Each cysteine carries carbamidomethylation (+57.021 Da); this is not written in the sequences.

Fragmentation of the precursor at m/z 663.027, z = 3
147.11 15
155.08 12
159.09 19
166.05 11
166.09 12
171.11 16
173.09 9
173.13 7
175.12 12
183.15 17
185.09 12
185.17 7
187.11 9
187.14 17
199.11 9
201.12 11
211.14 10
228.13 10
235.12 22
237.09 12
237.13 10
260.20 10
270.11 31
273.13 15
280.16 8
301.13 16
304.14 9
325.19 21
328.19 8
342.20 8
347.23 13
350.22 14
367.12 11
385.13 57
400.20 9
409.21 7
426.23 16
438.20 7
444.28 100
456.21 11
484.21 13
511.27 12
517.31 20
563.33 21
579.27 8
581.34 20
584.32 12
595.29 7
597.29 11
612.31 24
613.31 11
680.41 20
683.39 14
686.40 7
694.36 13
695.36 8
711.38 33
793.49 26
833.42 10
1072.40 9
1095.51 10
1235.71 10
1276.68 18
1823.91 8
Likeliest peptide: TPINWVPGDDVIVHPSIK - secure
Calculated mass: 1986.0575 Da; Bond coverage: 12 of 17; From protein: Mitochondrial peroxiredoxin PRX1 (MMYC01_202536, A0A175W8P5); Location: 180-197; Protein's organism: Madurella mycetomatis; Residues the ladder does not order: T1-P2, I3-N4, P7-D10
Ion assignments:
- 147.11: y1
- 155.08: int PG
- 159.09: Imm-W
- 171.11: a2
- 173.13: int SI-CO
- 183.15: int PI-CO
- 185.09: int PS
- 199.11: b2
- 201.12: int SI
- 211.14: int PI
- 228.13: int IN
- 235.12: int HP
- 237.13: int VH
- 260.20: y2
- 270.11: int PGD
- 273.13: int NW-CO
- 301.13: int NW
- 325.19: int PIN
- 328.19: int DVI
- 347.23: y3
- 350.22: int IVH
- 385.13: int PGDD
- 400.20: int NWV
- 409.21: b4-NH3
- 426.23: b4
- 444.28: y4
- 484.21: int PGDDV
- 563.33: y5-H2O
- 581.34: y5
- 584.32: a5
- 595.29: b5-NH3
- 597.29: int PGDDVI
- 612.31: b5
- 680.41: y6
- 683.39: a6
- 711.38: b6
- 793.49: y7
- 1095.51: b10
- 1276.68: y12

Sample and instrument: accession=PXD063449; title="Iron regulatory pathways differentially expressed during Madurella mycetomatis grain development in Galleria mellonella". Species sampled: Madurella mycetomatis. The proteins underwent trypsin digestion. Instrument = Q Exactive; fragmentation = HCD.